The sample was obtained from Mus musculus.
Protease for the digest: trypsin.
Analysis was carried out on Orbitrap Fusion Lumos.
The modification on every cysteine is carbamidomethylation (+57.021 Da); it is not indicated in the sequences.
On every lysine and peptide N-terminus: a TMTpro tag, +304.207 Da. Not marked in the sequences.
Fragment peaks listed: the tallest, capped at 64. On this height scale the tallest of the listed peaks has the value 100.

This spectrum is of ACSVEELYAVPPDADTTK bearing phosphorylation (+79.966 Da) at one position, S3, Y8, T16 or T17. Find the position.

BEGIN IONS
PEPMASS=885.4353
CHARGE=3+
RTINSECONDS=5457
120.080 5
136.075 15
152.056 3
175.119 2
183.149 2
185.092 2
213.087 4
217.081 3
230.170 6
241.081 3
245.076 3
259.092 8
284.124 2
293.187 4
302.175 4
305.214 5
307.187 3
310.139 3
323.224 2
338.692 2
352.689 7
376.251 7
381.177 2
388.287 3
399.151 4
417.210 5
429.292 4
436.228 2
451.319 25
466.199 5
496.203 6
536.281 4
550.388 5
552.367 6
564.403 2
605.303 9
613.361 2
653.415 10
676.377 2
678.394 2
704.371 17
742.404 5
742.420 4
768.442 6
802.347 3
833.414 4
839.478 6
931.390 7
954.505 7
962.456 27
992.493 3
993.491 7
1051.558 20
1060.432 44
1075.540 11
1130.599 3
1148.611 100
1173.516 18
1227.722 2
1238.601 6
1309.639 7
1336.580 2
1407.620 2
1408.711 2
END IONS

The site is S3: ACS[Phospho]VEELYAVPPDADTTK. ion(s): b5 at 931.390, b6 at 1060.432 and b7 at 1173.516 | fits: S3 | does not fit: Y8. Localization to S3 is in line with y7 at 1051.558, b6 at 1060.432 and y8 at 1148.611; localization to T16 is not. The signal assigned to y7 at 1051.558, b6 at 1060.432 and y8 at 1148.611 is compatible with S3 and not with T17.

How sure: 0.99
Matched peaks: 136.075 is imm. Y | 185.092 is int PD-CO | 213.087 is int PD | 217.081 is int DT | 241.081 is int EE-H2O | 259.092 is int EE | 284.124 is int PDA | 305.214 is cleaved tag | 310.139 is int PPD | 376.251 is b1 | 381.177 is int PPDA | 399.151 is int PDAD | 451.319 is y1 | 496.203 is int PPDAD | 536.281 is b2 | 552.367 is y2 | 605.303 is b3-H3PO4 | 653.415 is y3 | 704.371 is b4-H3PO4 | 768.442 is y4 | 802.347 is b4 | 833.414 is b5-H3PO4 | 839.478 is y5 | 931.390 is b5 | 954.505 is y6 | 962.456 is b6-H3PO4 | 1051.558 is y7 | 1060.432 is b6 | 1075.540 is b7-H3PO4 | 1130.599 is y8-H2O | 1148.611 is y8 | 1173.516 is b7 | 1238.601 is b8-H3PO4 | 1309.639 is b9-H3PO4 | 1336.580 is b8 | 1407.620 is b9 | 1408.711 is b10-H3PO4